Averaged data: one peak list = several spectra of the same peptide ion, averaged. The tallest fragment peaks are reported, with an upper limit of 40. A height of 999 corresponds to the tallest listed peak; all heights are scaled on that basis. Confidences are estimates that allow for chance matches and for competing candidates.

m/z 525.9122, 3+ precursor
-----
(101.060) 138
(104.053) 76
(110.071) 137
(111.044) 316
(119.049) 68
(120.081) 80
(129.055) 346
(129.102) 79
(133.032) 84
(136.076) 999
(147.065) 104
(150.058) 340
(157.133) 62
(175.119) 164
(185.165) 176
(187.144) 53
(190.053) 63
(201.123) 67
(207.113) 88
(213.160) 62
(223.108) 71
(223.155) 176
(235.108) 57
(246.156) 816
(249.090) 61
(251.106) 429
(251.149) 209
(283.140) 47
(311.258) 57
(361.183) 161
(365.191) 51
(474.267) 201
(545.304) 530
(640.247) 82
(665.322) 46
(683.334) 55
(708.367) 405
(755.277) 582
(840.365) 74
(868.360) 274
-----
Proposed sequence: HIGGC[+57.0215]DDLYALDAR 0.99
PTMs: carbamidomethylation on C5
Formula: C66H102N20O23S
Calculated monoisotopic mass: 1574.7147 Da
Backbone bonds with an ion: 10 of 13
From protein: Glutaredoxin 3 (grxC, P0AC62)
Residues whose order the peaks leave open: H1-I2, C5-D6
Peaks accounted for:
| m/z | ion |
|---|---|
| 136.076 | imm(Y) |
| 246.156 | y2 |
| 755.277 | b7 |
| 545.304 | y5 |
| 708.367 | y6 |
| 868.360 | b8 |
| 251.149 | b2 |
| 474.267 | y4 |
| 223.155 | a2 |
| 175.119 | y1 |
| 361.183 | y3 |
| 110.071 | imm(H) |
| 207.113 | int. YA-CO |
| 640.247 | b6 |
| 840.365 | a8 |
| 235.108 | int. YA |
| 365.191 | b4 |

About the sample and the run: Organism of origin: Escherichia coli. How were the ions fragmented? By HCD.